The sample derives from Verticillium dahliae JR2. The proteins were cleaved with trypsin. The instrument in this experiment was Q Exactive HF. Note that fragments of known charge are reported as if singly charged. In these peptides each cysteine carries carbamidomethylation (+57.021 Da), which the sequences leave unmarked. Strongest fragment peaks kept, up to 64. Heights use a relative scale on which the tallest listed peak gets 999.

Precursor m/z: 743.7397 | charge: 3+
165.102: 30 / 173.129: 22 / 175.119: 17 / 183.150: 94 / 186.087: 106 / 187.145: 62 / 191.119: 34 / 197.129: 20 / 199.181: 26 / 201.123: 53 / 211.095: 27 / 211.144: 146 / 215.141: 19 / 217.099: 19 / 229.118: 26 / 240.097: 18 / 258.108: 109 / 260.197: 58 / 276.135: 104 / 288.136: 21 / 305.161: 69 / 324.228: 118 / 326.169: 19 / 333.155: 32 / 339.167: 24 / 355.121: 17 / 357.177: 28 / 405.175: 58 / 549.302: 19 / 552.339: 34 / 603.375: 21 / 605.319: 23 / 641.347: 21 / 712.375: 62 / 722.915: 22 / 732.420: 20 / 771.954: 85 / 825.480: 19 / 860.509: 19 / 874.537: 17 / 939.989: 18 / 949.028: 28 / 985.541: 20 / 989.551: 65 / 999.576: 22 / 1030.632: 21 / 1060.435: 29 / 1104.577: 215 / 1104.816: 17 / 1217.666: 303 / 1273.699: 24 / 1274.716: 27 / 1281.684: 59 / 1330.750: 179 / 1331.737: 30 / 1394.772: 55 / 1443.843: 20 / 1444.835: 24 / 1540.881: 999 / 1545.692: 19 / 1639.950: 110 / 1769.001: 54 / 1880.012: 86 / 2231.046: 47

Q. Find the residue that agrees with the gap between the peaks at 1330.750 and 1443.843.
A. Taking the difference yields 113.093, in agreement with leucine or isoleucine (L/I), residue mass 113.084.

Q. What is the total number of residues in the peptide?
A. 20 residues long.

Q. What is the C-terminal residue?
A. That is lysine (K).

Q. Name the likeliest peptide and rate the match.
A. GGAFQEVPLLLDEKETELLK
Probability: 99%

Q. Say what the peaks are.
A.
- 183.150: int. PL-CO
- 186.087: b3+
- 187.145: y3++
- 197.129: int. VP
- 201.123: int. EV-CO
- 211.144: int. PL
- 229.118: int. EV
- 240.097: int. QE-H2O
- 258.108: int. QE
- 260.197: y2+
- 276.135: int. FQ
- 305.161: a4+
- 324.228: int. PLL
- 326.169: int. EVP
- 333.155: b4+
- 339.167: int. QEV-H2O
- 357.177: int. QEV
- 405.175: int. FQE
- 552.339: int. PLLLD
- 603.375: y5+
- 732.420: y6+
- 860.509: y7+
- 949.028: y16++
- 989.551: y8+
- 1104.577: y9+
- 1217.666: y10+
- 1330.750: y11+
- 1443.843: y12+
- 1444.835: y12+ isotope
- 1540.881: y13+
- 1639.950: y14+
- 1769.001: y15+
- 1880.012: y16-NH3+